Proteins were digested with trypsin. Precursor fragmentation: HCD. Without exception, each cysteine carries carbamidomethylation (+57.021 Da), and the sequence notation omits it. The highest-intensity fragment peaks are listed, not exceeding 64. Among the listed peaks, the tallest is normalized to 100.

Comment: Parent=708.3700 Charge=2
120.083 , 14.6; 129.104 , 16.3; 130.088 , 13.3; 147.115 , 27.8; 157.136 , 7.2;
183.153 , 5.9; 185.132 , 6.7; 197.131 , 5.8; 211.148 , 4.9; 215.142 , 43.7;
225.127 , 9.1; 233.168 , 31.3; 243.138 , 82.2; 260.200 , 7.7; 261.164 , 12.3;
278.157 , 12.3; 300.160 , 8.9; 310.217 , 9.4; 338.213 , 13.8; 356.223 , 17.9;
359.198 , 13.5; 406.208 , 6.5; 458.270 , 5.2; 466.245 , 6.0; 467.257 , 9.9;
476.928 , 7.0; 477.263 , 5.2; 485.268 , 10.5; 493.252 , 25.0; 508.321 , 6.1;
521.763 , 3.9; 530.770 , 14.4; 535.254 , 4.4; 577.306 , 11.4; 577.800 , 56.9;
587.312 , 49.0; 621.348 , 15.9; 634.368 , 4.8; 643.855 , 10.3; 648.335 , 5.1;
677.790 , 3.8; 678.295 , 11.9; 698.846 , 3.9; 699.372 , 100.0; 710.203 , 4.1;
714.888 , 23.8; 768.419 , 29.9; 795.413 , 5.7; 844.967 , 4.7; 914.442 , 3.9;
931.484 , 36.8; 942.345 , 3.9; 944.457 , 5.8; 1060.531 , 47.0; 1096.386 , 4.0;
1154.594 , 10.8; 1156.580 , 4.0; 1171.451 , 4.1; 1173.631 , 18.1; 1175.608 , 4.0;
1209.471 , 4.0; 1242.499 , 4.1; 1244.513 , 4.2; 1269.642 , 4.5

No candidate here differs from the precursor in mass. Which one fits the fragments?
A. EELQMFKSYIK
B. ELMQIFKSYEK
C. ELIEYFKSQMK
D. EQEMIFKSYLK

ELIEYFKSQMK, listed as C. Matches among the b and y ions: 4 for A, 5 for B, 16 for C and 4 for D.

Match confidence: firm, 99%
Interpreted peaks: 120.083 imm F | 129.104 y1-H2O+ | 130.088 y1-NH3+ | 147.115 y1+ | 215.142 a2+ | 225.127 b2-H2O+ | 243.138 b2+ | 278.157 y2+ | 338.213 b3-H2O+ | 356.223 b3+ | 466.245 y7++ | 467.257 b4-H2O+ | 485.268 b4+ | 493.252 y4+ | 521.763 y8-H2O++ | 530.770 y8++ | 587.312 y9++ | 621.348 y5+ | 643.855 y10++ | 648.335 b5+ | 699.372 prec-H2O++ | 768.419 y6+ | 931.484 y7+ | 1060.531 y8+ | 1156.580 y9-NH3+ | 1269.642 b10+